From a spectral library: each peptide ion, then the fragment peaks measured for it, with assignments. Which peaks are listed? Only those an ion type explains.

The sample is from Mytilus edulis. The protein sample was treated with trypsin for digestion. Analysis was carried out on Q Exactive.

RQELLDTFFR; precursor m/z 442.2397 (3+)
mass = 102.055; y = 6; label = immonium E
mass = 112.087; y = 5; label = immonium R-NH3
mass = 120.081; y = 36; label = immonium F
mass = 157.108; y = 7; label = y1-H2O+
mass = 158.092; y = 6; label = y1-NH3+
mass = 175.119; y = 20; label = y1+
mass = 189.087; y = 4; label = internal DT-CO
mass = 199.071; y = 1; label = internal DT-H2O
mass = 201.123; y = 3; label = internal LD-CO
mass = 207.607; y = 3; label = b3++
mass = 217.081; y = 1; label = internal DT
mass = 221.128; y = 7; label = internal TF-CO
mass = 229.118; y = 4; label = internal LD
mass = 231.111; y = 1; label = internal TF-H2O
mass = 249.122; y = 2; label = internal TF
mass = 257.172; y = 4; label = a2+
mass = 267.149; y = 6; label = internal FF-CO
mass = 268.140; y = 4; label = b2-NH3+
mass = 285.166; y = 17; label = b2+
mass = 295.144; y = 1; label = internal FF
mass = 305.160; y = 14; label = y2-NH3+
mass = 322.186; y = 22; label = y2+
mass = 346.138; y = 6; label = internal DTF-H2O
mass = 364.150; y = 1; label = internal DTF
mass = 386.214; y = 26; label = a3+
mass = 396.198; y = 1; label = b3-H2O+
mass = 397.181; y = 5; label = b3-NH3+
mass = 414.209; y = 100; label = b3+
mass = 452.229; y = 5; label = y3-NH3+
mass = 469.255; y = 21; label = y3+
mass = 499.298; y = 26; label = a4+
mass = 509.283; y = 1; label = b4-H2O+
mass = 510.268; y = 3; label = b4-NH3+
mass = 527.293; y = 67; label = b4+
mass = 553.276; y = 1; label = y4-NH3+
mass = 570.302; y = 41; label = y4+
mass = 612.381; y = 12; label = a5+
mass = 640.375; y = 11; label = b5+
mass = 667.318; y = 22; label = y5-H2O+
mass = 685.328; y = 44; label = y5+
mass = 738.371; y = 1; label = b6-NH3+
mass = 755.404; y = 13; label = b6+
mass = 780.400; y = 7; label = y6-H2O+
mass = 798.412; y = 8; label = y6+
How sure: 99%

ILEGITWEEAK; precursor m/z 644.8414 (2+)
mass = 102.055; y = 6; label = immonium E
mass = 129.102; y = 18; label = y1-H2O+
mass = 130.086; y = 4; label = y1-NH3+
mass = 147.112; y = 9; label = y1+
mass = 159.091; y = 10; label = immonium W
mass = 187.070; y = 2; label = internal EG
mass = 187.143; y = 2; label = internal IT-CO
mass = 199.180; y = 100; label = a2+
mass = 201.122; y = 4; label = y2-NH3+
mass = 215.138; y = 12; label = internal IT
mass = 218.149; y = 9; label = y2+
mass = 227.174; y = 38; label = b2+
mass = 243.133; y = 8; label = internal LE
mass = 254.149; y = 5; label = internal GIT-H2O
mass = 259.090; y = 2; label = internal EE
mass = 260.138; y = 7; label = internal TW-CO
mass = 272.160; y = 2; label = internal GIT
mass = 282.142; y = 2; label = internal LEG-H2O
mass = 288.134; y = 9; label = internal TW
mass = 300.153; y = 12; label = internal LEG
mass = 316.128; y = 5; label = internal WE
mass = 329.180; y = 12; label = y3-H2O+
mass = 330.127; y = 2; label = internal EEA
mass = 347.191; y = 11; label = y3+
mass = 385.243; y = 4; label = a4+
mass = 401.201; y = 2; label = internal EGIT
mass = 413.237; y = 6; label = b4+
mass = 417.176; y = 9; label = internal TWE
mass = 445.170; y = 6; label = internal WEE
mass = 458.223; y = 7; label = y4-H2O+
mass = 476.234; y = 19; label = y4+
mass = 546.218; y = 5; label = internal TWEE
mass = 662.312; y = 22; label = y5+
mass = 763.358; y = 42; label = y6+
mass = 876.438; y = 5; label = y7+
mass = 933.466; y = 37; label = y8+
mass = 1044.493; y = 14; label = y9-H2O+
mass = 1062.505; y = 55; label = y9+
mass = 1175.584; y = 16; label = y10+
How sure: 99%